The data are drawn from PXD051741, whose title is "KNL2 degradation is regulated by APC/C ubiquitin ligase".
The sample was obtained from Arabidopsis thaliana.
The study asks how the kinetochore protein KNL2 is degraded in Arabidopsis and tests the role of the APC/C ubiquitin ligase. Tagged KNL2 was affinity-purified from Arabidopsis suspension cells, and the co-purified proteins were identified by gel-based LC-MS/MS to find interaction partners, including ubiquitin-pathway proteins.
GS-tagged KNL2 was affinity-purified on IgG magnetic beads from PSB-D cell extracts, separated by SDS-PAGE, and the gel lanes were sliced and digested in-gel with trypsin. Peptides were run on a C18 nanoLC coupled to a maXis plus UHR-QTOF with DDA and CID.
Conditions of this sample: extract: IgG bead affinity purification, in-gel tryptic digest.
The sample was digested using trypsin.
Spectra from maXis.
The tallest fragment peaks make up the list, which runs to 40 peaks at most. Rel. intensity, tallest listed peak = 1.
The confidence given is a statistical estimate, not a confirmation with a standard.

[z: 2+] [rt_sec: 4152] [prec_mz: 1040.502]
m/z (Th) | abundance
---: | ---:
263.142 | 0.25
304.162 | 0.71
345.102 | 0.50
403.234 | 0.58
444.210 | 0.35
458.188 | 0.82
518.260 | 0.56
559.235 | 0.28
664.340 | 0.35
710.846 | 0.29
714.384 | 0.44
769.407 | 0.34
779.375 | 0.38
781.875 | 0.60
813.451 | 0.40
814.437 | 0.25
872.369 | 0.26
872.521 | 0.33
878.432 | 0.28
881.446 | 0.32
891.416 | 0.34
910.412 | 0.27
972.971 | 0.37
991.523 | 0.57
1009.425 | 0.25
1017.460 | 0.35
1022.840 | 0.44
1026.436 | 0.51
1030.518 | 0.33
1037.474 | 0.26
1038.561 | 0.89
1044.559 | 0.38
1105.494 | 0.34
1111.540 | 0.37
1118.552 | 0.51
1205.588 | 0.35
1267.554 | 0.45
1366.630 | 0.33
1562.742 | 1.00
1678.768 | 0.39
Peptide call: GFVVDPVVYSYLM[Oxidation]MGC[Carbamidomethyl]VK (tentative, 50%); or GFVVDPVVYSYLMM[Oxidation]GC[Carbamidomethyl]VK (tentative, 40%)
Precursor neutral mass: 2078.989 Da
Fragment annotation under the best match: 304.162 = b3+, 403.234 = b4+, 518.260 = b5+, 714.384 = b7+, 781.875 = y13++, 813.451 = b8+, 1017.460 = y8+, 1267.554 = y10+, 1366.630 = y11+, 1562.742 = y13+